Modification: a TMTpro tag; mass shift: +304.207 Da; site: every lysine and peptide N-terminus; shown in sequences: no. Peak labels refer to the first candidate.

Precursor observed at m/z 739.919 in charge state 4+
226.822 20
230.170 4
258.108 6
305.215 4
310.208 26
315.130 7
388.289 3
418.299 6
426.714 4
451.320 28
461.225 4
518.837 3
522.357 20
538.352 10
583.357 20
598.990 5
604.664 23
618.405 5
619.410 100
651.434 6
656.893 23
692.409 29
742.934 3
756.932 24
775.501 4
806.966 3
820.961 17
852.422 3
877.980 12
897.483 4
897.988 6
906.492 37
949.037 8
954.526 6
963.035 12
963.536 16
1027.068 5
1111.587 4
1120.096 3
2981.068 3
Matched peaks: 258.108 -> EQ internal; 305.215 -> whole tag; 310.208 -> y3^2; 315.130 -> QEG internal; 418.299 -> b1; 451.320 -> y1; 518.837 -> b4^2; 522.357 -> y2; 583.357 -> b5^2; 619.410 -> y3; 656.893 -> b6^2; 692.409 -> b7^2; 756.932 -> b8^2; 775.501 -> y5; 820.961 -> b9^2; 877.980 -> b10^2; 897.483 -> b11-18^2; 897.988 -> b11-17^2; 906.492 -> b11^2; 954.526 -> b12-17^2; 963.035 -> b12^2; 963.536 -> b12^2 iso1; 1027.068 -> b13^2; 1111.587 -> b15-17^2; 1120.096 -> b15^2
First choice: LADKEFAEQNGLQEGVPAK - high
Modified residues: only the fixed ones; Chemical formula: C113[13C]21H217N27[15N]6O40; Calculated mass: 2955.6487 Da; Intensity explained: 81%; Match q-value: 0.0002; Source protein: Hypothetical membrane spanning protein (Bd1208, Q6MNN6); Residues: 156-174; Protein's organism: Bdellovibrio bacteriovorus; Order taken from the database: A2-K4

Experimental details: Species of origin: Bdellovibrio bacteriovorus HD100. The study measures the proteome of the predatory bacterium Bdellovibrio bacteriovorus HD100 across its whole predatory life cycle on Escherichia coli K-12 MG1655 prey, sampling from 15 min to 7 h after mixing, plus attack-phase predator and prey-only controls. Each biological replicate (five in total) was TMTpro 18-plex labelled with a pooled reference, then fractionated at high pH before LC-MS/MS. Conditions of this sample: strain: HD100 and K-12 MG1655; material: cell pellet; genotype: wild type; medium: Ca/HEPES buffer. Proteins were subjected to digestion with trypsin. What were the spectra measured on? Orbitrap Fusion Lumos.